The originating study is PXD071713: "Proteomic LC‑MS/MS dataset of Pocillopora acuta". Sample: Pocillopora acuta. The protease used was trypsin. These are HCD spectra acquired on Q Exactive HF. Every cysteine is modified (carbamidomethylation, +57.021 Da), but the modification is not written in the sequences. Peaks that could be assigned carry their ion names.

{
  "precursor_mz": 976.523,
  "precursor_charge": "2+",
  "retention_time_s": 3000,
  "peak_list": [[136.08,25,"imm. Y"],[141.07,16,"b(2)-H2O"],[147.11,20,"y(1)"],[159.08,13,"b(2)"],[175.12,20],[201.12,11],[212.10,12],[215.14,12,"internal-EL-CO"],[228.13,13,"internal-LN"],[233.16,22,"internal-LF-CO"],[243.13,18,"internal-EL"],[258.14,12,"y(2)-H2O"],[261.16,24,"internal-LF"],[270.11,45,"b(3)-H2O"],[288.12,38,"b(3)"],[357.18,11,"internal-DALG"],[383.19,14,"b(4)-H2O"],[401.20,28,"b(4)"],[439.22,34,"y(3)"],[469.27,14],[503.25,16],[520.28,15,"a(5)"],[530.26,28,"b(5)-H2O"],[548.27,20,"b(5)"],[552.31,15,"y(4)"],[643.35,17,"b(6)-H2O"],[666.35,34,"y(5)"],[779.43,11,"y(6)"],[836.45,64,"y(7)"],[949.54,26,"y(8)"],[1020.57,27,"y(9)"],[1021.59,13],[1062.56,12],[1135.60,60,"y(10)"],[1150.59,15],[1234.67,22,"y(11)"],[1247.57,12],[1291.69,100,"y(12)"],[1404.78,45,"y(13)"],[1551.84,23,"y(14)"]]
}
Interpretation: GTELFLGVDALGLNIYEK
Conf.: 99%
Calculated mass: 1951.0302 Da
Matched intensity: 87%
Bond coverage: 15 of 17
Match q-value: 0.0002